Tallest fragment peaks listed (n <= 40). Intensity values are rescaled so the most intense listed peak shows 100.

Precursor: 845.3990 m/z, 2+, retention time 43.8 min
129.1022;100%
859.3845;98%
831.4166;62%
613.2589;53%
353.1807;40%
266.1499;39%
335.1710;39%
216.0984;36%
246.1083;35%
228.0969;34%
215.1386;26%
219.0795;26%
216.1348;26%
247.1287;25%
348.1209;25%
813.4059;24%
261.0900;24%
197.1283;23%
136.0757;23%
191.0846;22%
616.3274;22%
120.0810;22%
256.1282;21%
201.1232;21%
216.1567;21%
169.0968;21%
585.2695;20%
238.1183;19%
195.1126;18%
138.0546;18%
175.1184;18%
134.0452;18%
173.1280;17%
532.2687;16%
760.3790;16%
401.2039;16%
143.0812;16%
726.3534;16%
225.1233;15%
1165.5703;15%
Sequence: SQSKTVEAPPASMELD (fairly confident, 90%)
Elemental formula: C70H116N18O28S; Monoisotopic mass: 1688.7927 Da; Mass error: -5.5 ppm; Share of listed intensity explained: 46%; Backbone bonds with an ion: 6 of 15; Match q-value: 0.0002
Annotation:
134.0452  y1
216.0984  b2
238.1183  internal-PAS-H2O
247.1287  y2
256.1282  internal-PAS
266.1499  internal-APP
348.1209  internal-SME
353.1807  internal-PPAS
401.2039  internal-TVEA
532.2687  b5
613.2589  internal-PPASME
760.3790  b7
813.4059  b8-H2O
831.4166  b8
859.3845  y8
1165.5703  b12-H2O

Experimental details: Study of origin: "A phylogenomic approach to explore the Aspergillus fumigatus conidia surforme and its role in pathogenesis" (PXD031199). Experimental condition: material: conidial surface peptides (trypsin shaving); medium: potato dextrose agar. enzyme=trypsin. MS/MS acquired on Q Exactive HF.